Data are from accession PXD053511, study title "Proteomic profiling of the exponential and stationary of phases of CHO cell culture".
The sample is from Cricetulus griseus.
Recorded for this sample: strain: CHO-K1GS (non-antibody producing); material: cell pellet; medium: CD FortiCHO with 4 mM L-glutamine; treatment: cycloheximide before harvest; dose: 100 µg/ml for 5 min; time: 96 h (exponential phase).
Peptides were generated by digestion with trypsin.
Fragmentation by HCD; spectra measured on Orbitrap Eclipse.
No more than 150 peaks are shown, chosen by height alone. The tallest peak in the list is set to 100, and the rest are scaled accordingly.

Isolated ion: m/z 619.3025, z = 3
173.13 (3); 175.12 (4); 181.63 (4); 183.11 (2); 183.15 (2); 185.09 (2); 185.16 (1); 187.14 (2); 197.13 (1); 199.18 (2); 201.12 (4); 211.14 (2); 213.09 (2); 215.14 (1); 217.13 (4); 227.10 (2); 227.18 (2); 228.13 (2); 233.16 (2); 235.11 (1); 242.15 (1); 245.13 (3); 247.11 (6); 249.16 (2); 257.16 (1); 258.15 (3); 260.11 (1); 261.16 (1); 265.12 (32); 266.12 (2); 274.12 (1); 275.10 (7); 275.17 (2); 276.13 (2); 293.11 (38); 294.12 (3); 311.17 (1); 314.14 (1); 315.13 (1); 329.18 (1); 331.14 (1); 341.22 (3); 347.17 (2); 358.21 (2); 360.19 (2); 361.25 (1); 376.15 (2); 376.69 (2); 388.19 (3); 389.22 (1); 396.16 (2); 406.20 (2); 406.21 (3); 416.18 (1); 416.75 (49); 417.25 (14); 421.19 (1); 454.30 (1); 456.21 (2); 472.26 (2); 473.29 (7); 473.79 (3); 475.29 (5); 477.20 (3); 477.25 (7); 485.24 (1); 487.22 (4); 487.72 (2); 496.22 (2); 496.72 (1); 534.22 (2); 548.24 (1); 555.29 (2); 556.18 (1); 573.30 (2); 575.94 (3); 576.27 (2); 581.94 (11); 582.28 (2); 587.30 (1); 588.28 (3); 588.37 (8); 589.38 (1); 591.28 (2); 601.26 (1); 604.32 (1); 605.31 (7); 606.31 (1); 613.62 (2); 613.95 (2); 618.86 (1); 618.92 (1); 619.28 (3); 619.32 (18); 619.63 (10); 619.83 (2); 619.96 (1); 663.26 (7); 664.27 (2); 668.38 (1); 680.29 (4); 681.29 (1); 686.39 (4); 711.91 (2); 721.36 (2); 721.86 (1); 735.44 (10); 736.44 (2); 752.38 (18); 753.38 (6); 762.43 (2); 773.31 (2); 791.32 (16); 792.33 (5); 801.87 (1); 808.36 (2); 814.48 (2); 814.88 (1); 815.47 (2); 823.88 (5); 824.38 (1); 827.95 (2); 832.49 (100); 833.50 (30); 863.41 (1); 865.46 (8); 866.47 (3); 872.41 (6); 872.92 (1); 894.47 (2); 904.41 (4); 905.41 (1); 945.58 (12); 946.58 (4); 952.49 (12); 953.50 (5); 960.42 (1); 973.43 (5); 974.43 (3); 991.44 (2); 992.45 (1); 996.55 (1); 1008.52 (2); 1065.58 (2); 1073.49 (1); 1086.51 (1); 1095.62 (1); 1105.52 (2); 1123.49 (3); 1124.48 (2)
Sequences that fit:
#1 DPYTGEQISLFQAMQK, probability 0.99
Modifications: none | Explained intensity: 22% | Bonds covered: 13 of 15 | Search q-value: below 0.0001 | Residues whose order the peaks leave open: D1-P2, Q15-K16
Assignments: a2 = 185.09; b2 = 213.09; y2-H2O = 257.16; y2-NH3 = 258.15; y2 = 275.17; int. QIS-H2O = 311.17; int. GEQ = 315.13; int. QIS = 329.18; int. QAM = 331.14; int. FQA = 347.17; b3 = 376.15; y6++ = 376.69; int. LFQ = 389.22; y3 = 406.21; int. TGEQ = 416.18; b4 = 477.20; y4 = 477.25; b5 = 534.22; int. PYTGE = 548.24; y5-NH3 = 588.28; y5 = 605.31; y5 iso1 = 606.31; b6 = 663.26; b6 iso1 = 664.27; y6 = 752.38; y6 iso1 = 753.38; b7-H2O = 773.31; b7 = 791.32; b7 iso1 = 792.33; y7 = 865.46; y7 iso1 = 866.47; b8 = 904.41; b8 iso1 = 905.41; y8 = 952.49; y8 iso1 = 953.50; b9-H2O = 973.43; b9-H2O iso1 = 974.43; b9 = 991.44; b9 iso1 = 992.45; y9 = 1065.58; b10-H2O = 1086.51
Probable second peptide in the scan: EYLPFLNTLK, charge 2, m/z 619.35; its peaks: b2 = 293.11; y3 = 361.25; b3 = 406.20; y4 = 475.29; y5 = 588.37; y6 = 735.44; y7 = 832.49; y8 = 945.58